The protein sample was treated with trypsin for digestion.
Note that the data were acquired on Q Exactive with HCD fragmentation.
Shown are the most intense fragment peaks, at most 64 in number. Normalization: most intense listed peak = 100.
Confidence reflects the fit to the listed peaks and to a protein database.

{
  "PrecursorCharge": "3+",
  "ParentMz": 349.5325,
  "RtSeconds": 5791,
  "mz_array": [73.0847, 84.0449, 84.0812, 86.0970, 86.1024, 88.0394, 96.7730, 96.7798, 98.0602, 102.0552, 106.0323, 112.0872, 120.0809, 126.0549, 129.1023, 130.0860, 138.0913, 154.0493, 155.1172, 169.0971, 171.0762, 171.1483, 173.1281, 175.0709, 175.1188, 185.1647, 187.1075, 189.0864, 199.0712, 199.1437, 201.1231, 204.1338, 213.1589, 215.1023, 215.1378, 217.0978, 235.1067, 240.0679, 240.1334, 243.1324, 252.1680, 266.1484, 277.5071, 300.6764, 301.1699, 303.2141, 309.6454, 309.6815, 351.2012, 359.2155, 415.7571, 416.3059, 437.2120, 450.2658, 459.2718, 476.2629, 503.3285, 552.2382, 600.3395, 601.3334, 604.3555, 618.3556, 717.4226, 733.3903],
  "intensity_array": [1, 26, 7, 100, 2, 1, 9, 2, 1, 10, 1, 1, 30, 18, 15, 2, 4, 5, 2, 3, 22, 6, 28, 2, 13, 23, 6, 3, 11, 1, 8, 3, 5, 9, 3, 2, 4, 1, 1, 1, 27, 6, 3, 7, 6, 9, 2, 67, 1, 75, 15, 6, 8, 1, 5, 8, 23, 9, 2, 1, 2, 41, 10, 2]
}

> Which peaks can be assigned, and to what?
175.1188 -> y1 +R; 303.2141 -> y2 +K; 503.3285 -> y4 +SI; 252.1680 -> y4 2+; 618.3556 -> y5 +D; 309.6815 -> y5 2+; 717.4226 -> y6 +V; 359.2155 -> y6 2+; 415.7571 -> y7 2+ +L; 277.5071 -> y7 3+; 459.2718 -> y8 2+ +S; 600.3395 -> y5-H2O; 601.3334 -> y5-NH3; 300.6764 -> y5-H2O 2+; 301.1699 -> y5-NH3 2+; 450.2658 -> y8-H2O 2+; 199.0712 -> b2-H2O; 102.0552 -> a1; 189.0864 -> a2; 173.1281 -> int. SL-CO; 185.1647 -> int. LV-CO; 187.1075 -> int. VD-CO; 201.1231 -> int. SL; 213.1589 -> int. LV; 215.1023 -> int. VD; 84.0449 -> imm(E-H2O); 84.0812 -> imm(K-NH3); 86.0970 -> imm(L/I); 88.0394 -> imm(D); 112.0872 -> imm(R-NH3)

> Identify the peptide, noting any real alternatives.
ESLVDSIKR
ID confidence: almost certain
Alternative assignments: n/a